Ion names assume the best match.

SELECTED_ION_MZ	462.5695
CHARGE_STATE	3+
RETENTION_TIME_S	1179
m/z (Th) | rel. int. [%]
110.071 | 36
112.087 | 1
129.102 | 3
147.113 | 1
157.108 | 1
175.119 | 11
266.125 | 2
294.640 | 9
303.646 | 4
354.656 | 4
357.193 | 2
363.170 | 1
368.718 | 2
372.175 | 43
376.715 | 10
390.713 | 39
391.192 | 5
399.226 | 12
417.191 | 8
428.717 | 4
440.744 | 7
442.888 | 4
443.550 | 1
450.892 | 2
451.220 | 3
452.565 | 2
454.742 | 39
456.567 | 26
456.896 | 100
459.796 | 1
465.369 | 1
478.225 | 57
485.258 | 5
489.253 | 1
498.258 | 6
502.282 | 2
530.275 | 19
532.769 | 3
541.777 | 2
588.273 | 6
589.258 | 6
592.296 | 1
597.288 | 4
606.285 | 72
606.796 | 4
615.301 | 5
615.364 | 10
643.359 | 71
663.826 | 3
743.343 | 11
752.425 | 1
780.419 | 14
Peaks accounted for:
y1 +R 175.119
y3 +SE 391.192
y4 +S 478.225
y5 +Q 606.285
y5^2 303.646
y6 +H 743.343
y6^2 372.175
y7^2 +L 428.717
y8^2 +L 485.258
y10^2 +ME 615.301
b3 +RME 417.191
b4 +L 530.275
b5 +L 643.359
b6 +H 780.419
b6^2 390.713
b7^2 +Q 454.742
b8^2 +S 498.258
b9^2 +S 541.777
y1-H2O 157.108
y5-H2O 588.273
y5-NH3 589.258
y5-H2O^2 294.640
y6-H2O^2 363.170
b8-H2O^2 489.253
b9-H2O^2 532.769
b10-H2O^2 597.288
a4 502.282
a5 615.364
a6 752.425
p-H2O^3 456.567
p-NH3^3 456.896
int HQ 266.125
imm(H) 110.071
imm(R-NH3) 112.087
Best candidate: RMELLHQSSER
ID confidence: 0.99
Modifications: none; Formula: C56H96N20O19S; Monoisotopic mass: 1384.6881 Da; Error: -1.1 ppm; Bond coverage: 9 of 10; Neutral mass: 1384.687 Da; Order not shown by the fragments: M2-E3

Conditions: Sample conditions: run type: standard. Fragmented by HCD. Sample: chemically synthesised peptides.